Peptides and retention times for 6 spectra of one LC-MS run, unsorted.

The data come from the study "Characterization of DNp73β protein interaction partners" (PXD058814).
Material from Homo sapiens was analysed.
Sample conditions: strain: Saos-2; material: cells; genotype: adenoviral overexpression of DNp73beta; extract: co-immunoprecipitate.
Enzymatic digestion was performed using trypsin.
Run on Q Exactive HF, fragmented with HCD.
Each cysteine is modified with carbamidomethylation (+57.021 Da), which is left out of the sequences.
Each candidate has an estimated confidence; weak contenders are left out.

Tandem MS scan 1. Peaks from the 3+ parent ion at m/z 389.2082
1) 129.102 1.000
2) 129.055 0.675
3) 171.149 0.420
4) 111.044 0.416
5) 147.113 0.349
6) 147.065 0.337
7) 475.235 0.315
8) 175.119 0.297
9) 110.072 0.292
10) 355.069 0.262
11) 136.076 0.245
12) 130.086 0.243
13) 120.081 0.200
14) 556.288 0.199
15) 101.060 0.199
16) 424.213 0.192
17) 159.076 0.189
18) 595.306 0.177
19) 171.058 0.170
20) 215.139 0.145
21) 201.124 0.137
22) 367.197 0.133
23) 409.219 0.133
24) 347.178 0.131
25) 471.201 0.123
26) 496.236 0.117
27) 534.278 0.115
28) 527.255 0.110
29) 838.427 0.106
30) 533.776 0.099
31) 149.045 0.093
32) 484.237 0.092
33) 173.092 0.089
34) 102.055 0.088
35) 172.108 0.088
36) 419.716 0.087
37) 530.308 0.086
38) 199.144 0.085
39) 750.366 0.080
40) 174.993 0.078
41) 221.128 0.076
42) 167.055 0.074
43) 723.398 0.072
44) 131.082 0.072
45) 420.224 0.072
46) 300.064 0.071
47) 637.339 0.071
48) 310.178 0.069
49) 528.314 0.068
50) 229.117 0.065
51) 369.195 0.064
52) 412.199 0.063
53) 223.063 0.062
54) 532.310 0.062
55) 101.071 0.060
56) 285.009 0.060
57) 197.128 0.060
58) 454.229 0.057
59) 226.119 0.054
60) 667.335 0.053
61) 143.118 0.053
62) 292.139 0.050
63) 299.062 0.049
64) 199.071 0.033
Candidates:
* VVEDKVEGYK (99%)
Labelled peaks:
immonium E	102.055
y_1-H2O	129.102
y_1-NH3	130.086
immonium Y	136.076
y_1	147.113
a_2	171.149
b_2	199.144
y_2	310.178
y_3	367.197
y_7 2+	419.716
y_8-H2O 2+	475.235
y_8 2+	484.237
y_4	496.236
y_9 2+	533.776
y_9 2+ iso1	534.278
y_5	595.306
y_6	723.398
y_7	838.427
Eluted at 30.5 min

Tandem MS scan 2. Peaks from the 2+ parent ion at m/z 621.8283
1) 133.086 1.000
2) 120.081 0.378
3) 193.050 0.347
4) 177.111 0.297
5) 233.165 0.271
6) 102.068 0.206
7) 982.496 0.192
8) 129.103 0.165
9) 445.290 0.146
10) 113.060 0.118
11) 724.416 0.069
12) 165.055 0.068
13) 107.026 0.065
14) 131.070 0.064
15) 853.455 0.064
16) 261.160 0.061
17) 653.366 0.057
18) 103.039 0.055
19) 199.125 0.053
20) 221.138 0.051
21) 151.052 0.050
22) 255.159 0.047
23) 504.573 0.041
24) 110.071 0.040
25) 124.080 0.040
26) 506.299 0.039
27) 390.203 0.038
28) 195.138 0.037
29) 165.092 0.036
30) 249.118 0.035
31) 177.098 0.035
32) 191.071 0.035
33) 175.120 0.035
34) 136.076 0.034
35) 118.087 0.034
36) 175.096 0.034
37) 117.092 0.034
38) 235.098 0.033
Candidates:
* LFEEAFAIFR (99%)
Labelled peaks:
immonium F	120.081
y_1	175.120
a_2	233.165
b_2	261.160
b_3	390.203
y_4	506.299
y_5	653.366
y_6	724.416
y_7	853.455
y_8	982.496
Eluted at 138.8 min

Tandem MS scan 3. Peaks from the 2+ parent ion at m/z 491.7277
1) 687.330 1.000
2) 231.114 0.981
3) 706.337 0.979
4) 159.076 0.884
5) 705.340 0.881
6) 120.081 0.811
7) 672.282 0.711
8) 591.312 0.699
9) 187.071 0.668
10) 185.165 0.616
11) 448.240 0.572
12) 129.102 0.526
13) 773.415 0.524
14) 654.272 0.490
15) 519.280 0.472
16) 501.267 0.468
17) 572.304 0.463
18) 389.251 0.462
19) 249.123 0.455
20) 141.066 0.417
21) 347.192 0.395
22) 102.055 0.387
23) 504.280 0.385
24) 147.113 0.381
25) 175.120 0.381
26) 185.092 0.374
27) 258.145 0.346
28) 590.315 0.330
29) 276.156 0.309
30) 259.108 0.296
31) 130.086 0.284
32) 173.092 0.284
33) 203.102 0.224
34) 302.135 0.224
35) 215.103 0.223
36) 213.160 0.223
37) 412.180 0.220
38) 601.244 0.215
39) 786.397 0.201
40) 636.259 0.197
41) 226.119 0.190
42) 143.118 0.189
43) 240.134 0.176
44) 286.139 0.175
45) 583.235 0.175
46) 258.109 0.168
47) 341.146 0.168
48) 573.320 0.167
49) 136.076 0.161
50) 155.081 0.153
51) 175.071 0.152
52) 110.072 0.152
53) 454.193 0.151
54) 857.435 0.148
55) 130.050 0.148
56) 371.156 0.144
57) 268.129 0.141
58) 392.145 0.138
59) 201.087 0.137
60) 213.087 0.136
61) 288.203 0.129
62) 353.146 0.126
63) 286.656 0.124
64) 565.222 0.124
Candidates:
* EFDSDTLR (99%)
Labelled peaks:
a_1	102.055
immonium F	120.081
y_1	175.120
a_2	249.123
b_2-H2O	259.108
y_2	288.203
y_3	389.251
b_3	392.145
y_4	504.280
y_5	591.312
y_6	706.337
Eluted at 44.2 min

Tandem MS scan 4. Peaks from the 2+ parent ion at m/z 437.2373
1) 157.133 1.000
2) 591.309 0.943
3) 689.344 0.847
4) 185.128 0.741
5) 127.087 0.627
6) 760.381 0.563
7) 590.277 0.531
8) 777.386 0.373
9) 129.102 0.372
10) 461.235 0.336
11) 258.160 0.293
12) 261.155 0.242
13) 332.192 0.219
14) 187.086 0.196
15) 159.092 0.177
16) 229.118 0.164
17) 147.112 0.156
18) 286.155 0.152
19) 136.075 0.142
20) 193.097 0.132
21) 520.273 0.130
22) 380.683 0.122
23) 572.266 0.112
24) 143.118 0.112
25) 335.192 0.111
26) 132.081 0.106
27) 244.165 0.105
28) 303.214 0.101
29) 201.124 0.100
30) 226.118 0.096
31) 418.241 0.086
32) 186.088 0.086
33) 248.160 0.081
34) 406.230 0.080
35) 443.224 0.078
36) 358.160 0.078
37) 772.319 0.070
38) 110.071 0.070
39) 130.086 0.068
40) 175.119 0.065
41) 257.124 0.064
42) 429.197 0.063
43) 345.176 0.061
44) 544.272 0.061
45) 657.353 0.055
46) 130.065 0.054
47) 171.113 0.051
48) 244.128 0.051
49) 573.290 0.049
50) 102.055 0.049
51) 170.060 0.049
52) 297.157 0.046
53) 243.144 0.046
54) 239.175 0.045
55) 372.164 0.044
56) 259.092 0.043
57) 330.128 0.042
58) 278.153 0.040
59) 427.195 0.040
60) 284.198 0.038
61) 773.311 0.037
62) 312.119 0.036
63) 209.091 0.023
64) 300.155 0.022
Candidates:
* IAVEAQ(deam)NK (95%)
Labelled peaks:
immonium E	102.055
y_1-H2O	129.102
y_1-NH3	130.086
internal AV-CO	143.118
y_1	147.112
a_2	157.133
internal AV	171.113
b_2	185.128
internal VE-CO	201.124
internal VE	229.118
y_2-H2O	243.144
y_2-NH3	244.128
y_2	261.155
b_3	284.198
internal AVE	300.155
internal EAQ(deam)-H2O	312.119
internal EAQ(deam)	330.128
y_6 2+	345.176
internal VEAQ(deam)	429.197
y_4-H2O	443.224
y_4	461.235
y_5-H2O	572.266
y_5	590.277
y_6	689.344
y_7	760.381
Eluted at 22.1 min

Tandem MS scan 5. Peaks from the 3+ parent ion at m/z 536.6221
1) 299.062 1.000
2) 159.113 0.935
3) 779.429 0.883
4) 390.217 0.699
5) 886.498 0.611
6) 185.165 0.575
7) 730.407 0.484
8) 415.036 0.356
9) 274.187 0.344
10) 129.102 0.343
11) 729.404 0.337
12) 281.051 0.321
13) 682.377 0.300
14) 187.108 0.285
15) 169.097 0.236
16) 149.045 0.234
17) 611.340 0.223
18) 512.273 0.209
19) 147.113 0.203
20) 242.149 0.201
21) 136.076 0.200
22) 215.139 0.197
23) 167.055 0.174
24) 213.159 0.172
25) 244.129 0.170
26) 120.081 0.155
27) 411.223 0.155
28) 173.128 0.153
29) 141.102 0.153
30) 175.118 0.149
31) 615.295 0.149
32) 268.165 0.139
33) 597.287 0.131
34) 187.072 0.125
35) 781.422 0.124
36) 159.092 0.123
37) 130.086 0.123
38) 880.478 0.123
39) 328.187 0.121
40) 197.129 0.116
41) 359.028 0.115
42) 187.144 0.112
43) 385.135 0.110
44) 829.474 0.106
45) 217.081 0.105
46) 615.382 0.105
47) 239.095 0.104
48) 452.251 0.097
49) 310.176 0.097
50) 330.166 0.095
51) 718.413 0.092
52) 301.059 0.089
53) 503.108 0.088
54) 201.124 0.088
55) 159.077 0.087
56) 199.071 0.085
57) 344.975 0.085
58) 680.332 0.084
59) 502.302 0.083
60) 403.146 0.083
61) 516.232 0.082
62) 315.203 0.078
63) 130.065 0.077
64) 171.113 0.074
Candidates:
* VIDASELTPAVTTYK (99%)
Labelled peaks:
y_1-H2O	129.102
y_1-NH3	130.086
immonium Y	136.076
y_1	147.113
a_2	185.165
b_2	213.159
internal PAV	268.165
y_2	310.176
b_3	328.187
internal SEL	330.166
y_7 2+	390.217
internal DASE	403.146
y_3	411.223
y_4	512.273
b_6-H2O	597.287
y_5	611.340
b_6	615.295
y_6	682.377
y_7	779.429
y_8	880.478
Eluted at 94.4 min

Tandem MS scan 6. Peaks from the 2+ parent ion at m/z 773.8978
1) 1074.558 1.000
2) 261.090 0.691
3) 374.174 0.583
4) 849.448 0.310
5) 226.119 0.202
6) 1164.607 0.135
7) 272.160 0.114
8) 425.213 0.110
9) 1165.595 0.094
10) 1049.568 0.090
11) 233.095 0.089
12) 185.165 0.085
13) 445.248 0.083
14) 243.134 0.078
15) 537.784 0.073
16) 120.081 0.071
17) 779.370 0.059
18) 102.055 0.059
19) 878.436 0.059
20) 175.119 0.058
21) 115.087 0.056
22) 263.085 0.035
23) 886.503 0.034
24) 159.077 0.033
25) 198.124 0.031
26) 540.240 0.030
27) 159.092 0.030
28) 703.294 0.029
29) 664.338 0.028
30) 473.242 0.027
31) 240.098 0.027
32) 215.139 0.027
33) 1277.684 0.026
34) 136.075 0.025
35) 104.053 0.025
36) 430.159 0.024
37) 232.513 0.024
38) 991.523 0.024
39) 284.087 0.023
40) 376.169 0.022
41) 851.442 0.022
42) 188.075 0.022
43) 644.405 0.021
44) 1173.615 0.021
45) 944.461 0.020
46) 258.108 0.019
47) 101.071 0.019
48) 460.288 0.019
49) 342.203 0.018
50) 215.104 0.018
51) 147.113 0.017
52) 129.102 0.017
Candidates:
* MELVPQPLVDSYR (99%)
Labelled peaks:
immonium Q	101.071
immonium E	102.055
immonium M	104.053
immonium Y	136.075
y_1	175.119
internal PQ-CO	198.124
internal VD	215.104
internal EL-CO	215.139
internal PQ	226.119
a_2	233.095
internal EL	243.134
b_2	261.090
internal ELV	342.203
b_3	374.174
y_3	425.213
a_4	445.248
b_4	473.242
y_9 2+	537.784
y_4	540.240
y_7	849.448
y_9	1074.558
y_10	1173.615
Eluted at 113.9 min